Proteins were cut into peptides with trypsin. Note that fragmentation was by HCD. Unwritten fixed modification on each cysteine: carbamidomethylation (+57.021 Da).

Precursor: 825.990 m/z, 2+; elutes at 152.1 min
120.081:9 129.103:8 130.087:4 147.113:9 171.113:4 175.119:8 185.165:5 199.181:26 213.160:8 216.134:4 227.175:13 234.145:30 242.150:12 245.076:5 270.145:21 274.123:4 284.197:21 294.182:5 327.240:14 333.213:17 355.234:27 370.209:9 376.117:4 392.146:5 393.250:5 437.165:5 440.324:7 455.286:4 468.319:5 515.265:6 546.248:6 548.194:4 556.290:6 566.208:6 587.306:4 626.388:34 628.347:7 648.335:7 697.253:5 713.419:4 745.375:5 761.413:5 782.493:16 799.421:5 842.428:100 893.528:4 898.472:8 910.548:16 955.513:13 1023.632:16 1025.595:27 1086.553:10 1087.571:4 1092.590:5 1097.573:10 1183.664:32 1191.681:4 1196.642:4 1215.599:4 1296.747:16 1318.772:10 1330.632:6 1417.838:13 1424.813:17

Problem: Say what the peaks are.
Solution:
m/z 147.113: y1 +K
m/z 234.145: y2 +S
m/z 333.213: y3 +V
m/z 626.388: y6 +PPV
m/z 782.493: y7 +R
m/z 910.548: y8 +Q
m/z 1023.632: y9 +L
m/z 1183.664: y10 +C
m/z 1296.747: y11 +L
m/z 1424.813: y13 +GA
m/z 227.175: b2 +LL
m/z 284.197: b3 +G
m/z 355.234: b4 +A
m/z 468.319: b5 +L
m/z 628.347: b6 +C
m/z 1025.595: b9 +LQR
m/z 1318.772: b12 +PPV
m/z 1417.838: b13 +V
m/z 129.103: y1-H2O
m/z 130.087: y1-NH3
m/z 216.134: y2-H2O
m/z 893.528: y8-NH3
m/z 199.181: a2
m/z 327.240: a4
m/z 440.324: a5
m/z 171.113: int. LG
m/z 242.150: int. LQ
m/z 274.123: int. LC
m/z 294.182: int. PPV
m/z 393.250: int. PPVV
m/z 515.265: int. LCLQ

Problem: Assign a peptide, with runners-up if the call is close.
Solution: LLGALCLQRPPVVSK - 99%

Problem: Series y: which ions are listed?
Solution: y1, y2, y3, y6, y7, y8, y9, y10, y11 and y13.

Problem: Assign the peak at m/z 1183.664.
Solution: m/z 1183.664 corresponds to y10, i.e. the last 10 residues (CLQRPPVVSK), charge 1+.

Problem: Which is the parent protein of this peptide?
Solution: Large ribosomal subunit protein mL46 (MRPL46, Q9H2W6), residues 47 to 61.

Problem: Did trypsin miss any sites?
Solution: No, none.